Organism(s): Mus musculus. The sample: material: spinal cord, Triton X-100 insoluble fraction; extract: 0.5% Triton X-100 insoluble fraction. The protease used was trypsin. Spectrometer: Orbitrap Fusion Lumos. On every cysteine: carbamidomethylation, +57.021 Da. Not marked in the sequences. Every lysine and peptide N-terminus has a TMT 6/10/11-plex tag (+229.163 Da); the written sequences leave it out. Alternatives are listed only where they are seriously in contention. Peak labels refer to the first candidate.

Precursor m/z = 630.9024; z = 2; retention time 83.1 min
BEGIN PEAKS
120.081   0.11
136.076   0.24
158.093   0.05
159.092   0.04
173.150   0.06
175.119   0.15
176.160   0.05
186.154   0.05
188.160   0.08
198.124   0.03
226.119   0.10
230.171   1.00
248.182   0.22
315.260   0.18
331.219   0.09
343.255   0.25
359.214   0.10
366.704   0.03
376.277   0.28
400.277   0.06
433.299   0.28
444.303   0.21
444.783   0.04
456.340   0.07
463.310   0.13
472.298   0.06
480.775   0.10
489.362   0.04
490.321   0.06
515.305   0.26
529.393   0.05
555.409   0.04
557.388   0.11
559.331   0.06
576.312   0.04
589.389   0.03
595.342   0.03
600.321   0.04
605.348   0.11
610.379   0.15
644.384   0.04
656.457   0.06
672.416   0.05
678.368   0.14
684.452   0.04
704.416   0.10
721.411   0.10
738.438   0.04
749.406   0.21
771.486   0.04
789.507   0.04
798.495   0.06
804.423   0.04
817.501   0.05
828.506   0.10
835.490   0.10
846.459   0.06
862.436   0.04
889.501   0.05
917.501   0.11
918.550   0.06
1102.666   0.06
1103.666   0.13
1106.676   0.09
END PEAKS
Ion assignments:
m/z 230.17: tag ion
m/z 376.28: y1
m/z 433.30: y2
m/z 343.26: b1
m/z 444.30: b2
m/z 315.26: a1
m/z 557.39: b3
m/z 605.35: y4
m/z 704.42: y5
m/z 828.51: b6
m/z 656.46: b4
m/z 918.55: y7
m/z 529.39: a3
m/z 817.50: y6
Likeliest peptide: LTIVGDGK
Probability correct: 0.98
Could also be: n/a
Molecular formula: C51[13C]8H103N11[15N]2O16 | Calculated monoisotopic mass: 1259.7855 Da | Mass error: +3.8 ppm | Matched intensity: 41% | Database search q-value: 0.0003 | From protein: Glutamate receptor 2 (Gria2, P23819) | Neutral mass: 1259.790 Da | Stretches of unproven order: G5-D6
Probably co-isolated: LGDYAPAHPQFSK (3+), giving b2 400.28, y2 463.31, b3 515.31, y3 610.38, b4 678.37, y4 738.44, b5 749.41, y5 835.49, b6 846.46, b7 917.50